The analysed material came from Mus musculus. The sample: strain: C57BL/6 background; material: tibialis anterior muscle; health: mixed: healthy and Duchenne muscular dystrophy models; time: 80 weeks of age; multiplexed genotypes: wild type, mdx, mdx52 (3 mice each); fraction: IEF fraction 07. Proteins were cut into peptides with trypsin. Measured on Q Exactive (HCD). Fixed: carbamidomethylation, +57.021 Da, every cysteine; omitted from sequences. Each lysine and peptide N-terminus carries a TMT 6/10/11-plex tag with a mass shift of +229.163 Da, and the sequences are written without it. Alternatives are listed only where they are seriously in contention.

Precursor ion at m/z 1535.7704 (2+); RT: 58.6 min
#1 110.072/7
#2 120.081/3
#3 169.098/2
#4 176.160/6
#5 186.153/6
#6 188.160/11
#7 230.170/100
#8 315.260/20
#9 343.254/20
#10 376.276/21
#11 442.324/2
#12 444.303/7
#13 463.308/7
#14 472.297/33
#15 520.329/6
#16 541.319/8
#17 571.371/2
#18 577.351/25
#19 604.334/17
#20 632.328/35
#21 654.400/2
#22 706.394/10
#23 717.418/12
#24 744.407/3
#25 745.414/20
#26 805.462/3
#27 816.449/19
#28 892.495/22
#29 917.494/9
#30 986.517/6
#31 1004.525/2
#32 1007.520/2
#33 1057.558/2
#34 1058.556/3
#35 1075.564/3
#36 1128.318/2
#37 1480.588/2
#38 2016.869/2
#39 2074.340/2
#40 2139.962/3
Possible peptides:
- LECIATSATGLESDILCDSVEGGSK, probability 99%
PTMs: only the fixed ones; Molecular formula: C122[13C]8H218N30[15N]2O48S2; Calculated mass: 3069.5252 Da; Error: +0.3 ppm; Cleavages seen: 16 of 24; Protein match: Microtubule-associated protein (Map4, A0A0G2JFH2); Organism: Mus musculus; Observed mass: 3069.526 Da
Labelled peaks:
cleaved tag: 230.170
a1: 315.260
b1: 343.254
y1: 376.276
a2: 444.303
y2: 463.308
b2: 472.297
y3: 520.329
y4: 577.351
a3: 604.334
b3: 632.328
y5: 706.394
a4: 717.418
b4: 745.414
y6: 805.462
b5: 816.449
y7: 892.495
b6: 917.494
b7-H2O: 986.517
b7: 1004.525
y8: 1007.520
b8-H2O: 1057.558
b8: 1075.564